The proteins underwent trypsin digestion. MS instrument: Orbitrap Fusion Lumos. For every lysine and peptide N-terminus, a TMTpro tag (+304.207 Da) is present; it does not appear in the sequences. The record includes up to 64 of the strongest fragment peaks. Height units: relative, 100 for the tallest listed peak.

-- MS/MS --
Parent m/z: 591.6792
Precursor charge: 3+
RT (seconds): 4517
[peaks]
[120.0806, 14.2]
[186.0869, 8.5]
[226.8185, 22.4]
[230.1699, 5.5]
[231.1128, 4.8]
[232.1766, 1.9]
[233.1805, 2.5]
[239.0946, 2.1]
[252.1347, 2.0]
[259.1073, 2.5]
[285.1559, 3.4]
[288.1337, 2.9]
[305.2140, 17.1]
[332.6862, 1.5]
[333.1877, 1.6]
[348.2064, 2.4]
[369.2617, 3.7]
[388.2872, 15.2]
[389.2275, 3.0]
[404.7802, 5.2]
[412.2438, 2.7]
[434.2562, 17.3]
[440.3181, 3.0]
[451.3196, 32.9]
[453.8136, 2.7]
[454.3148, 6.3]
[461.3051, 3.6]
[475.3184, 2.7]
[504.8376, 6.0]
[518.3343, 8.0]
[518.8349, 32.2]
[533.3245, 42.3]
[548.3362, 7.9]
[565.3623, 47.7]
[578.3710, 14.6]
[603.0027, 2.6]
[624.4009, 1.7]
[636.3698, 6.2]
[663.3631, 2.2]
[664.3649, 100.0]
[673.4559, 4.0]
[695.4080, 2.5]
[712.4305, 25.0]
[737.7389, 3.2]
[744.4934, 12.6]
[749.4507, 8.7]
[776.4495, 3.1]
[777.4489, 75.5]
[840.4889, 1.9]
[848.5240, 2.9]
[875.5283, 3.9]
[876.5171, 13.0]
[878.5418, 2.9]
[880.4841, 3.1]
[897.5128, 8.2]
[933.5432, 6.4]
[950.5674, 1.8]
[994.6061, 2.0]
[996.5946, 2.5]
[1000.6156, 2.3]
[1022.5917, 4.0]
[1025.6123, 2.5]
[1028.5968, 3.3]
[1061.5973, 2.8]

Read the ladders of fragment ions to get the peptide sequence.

With m/z 591.6792 and charge 3+, the precursor has a neutral mass of 1772.016 Da.

y series, read from the C-terminus, starting from water plus a proton (19.018):
y1 451.3196: +432.3018 = K(+304.21)
y2 565.3623: +114.0427 = N
y3 712.4305: +147.0682 = F
y4 840.4889: +128.0584 = Q
y5 897.5128: +57.0239 = G
The last y ion falls 875.51 short of MH+, which corresponds to an open gap

b series, N-terminal end first, starting from the mass of a proton (1.007):
b1 434.2562: +433.2489 = E with the terminal +304.21
b2 533.3245: +99.0683 = V
b3 664.3649: +131.0404 = M
b4 777.4489: +113.0840 = L/I
b5 876.5171: +99.0682 = V
b6 933.5432: +57.0261 = G
b7 1061.5973: +128.0541 = Q
Remaining mass between the last b ion and MH+ - H2O: 693.42 = an open gap

The matched peptide reads EVMLVGQFNK and has a calculated mass of 1772.015 Da. These steps cannot tell L from I.

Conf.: high, 99%
Annotation:
imm F	120.0806
int. GQ	186.0869
int. VGQ	285.1559
tag ion	305.2140
y3-NH3 2+	348.2064
b1	434.2562
y1	451.3196
b2	533.3245
y2-NH3	548.3362
y2	565.3623
a3	636.3698
b3	664.3649
y3-NH3	695.4080
y3	712.4305
a4	749.4507
b4	777.4489
y4	840.4889
a5	848.5240
b5	876.5171
y5-NH3	880.4841
y5	897.5128
b6	933.5432
b7	1061.5973